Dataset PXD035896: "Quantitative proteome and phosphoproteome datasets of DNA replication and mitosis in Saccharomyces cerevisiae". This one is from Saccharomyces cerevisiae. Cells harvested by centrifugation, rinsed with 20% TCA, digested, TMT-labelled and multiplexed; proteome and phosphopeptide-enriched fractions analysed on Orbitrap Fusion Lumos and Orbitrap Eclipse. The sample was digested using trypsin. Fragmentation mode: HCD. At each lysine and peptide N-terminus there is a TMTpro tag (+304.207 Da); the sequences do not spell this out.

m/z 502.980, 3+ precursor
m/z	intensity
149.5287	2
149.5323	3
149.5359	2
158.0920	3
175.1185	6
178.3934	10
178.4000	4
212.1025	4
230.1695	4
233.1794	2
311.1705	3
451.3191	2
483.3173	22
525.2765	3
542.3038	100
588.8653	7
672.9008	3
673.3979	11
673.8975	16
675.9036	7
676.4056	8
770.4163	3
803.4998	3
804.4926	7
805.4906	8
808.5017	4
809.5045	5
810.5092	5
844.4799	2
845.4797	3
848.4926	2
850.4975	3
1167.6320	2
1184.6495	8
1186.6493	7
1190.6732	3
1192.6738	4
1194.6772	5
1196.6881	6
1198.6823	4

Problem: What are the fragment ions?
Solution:
mz,ion
158.0920,y1-NH3
175.1185,y1
212.1025,int PN
311.1705,int PNV
483.3173,b3²⁺
525.2765,y5-NH3
542.3038,y5
588.8653,b5²⁺
770.4163,y7

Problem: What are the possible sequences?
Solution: KLDPNVGR
ID confidence: probable, 95%

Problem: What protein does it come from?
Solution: Multiprotein-bridging factor 1 (MBF1, O14467), residues 76 to 83.

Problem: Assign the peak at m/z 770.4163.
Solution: The ion y7 accounts for m/z 770.4163: the last 7 residues (LDPNVGR), charge 1+.

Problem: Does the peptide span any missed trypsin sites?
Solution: The enzyme failed to cut after K1, giving a count of 1.